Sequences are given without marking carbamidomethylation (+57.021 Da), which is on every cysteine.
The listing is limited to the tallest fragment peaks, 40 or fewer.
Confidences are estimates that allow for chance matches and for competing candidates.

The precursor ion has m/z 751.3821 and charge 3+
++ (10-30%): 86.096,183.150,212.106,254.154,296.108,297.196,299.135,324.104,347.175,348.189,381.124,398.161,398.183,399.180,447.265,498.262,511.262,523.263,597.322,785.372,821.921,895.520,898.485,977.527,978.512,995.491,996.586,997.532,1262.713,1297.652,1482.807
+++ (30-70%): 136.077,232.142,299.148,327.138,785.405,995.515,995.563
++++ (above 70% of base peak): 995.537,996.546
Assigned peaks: 86.10 [Imm-L/I]; 136.08 [Imm-Y]; 212.11 [internal-GPG]; 232.14 [y2]; 299.14 [a2]; 327.14 [b2]; 347.18 [y3]; 398.18 [b3]; 447.27 [internal-YALV]; 498.26 [y9^2]; 511.26 [b4]; 597.32 [y5]; 785.41 [y7]; 821.92 [y15^2]; 898.49 [y8]; 977.53 [y9-18]; 978.51 [y9-17]; 995.54 [y9]; 1262.71 [y12]; 1482.81 [y14]
Candidates, best first:
1) YYALVCYGPGIPISTLHDGR, probable
Modified residues: only the fixed ones
Molecular formula: C103H154N26O29S
Calculated monoisotopic mass: 2251.1096 Da
Error: +6.6 ppm
Backbone bonds with an ion: 12 of 19
Protein match: Prolyl endopeptidase FAP (FAP, Q12884)
Protein's organism: Homo sapiens
Neutral mass: 2251.124 Da

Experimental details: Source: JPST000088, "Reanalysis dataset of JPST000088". In terms of species, the sample is from Homo sapiens. Proteins were subjected to digestion with trypsin. The mass spectrometer used for acquisition was TripleTOF 5600.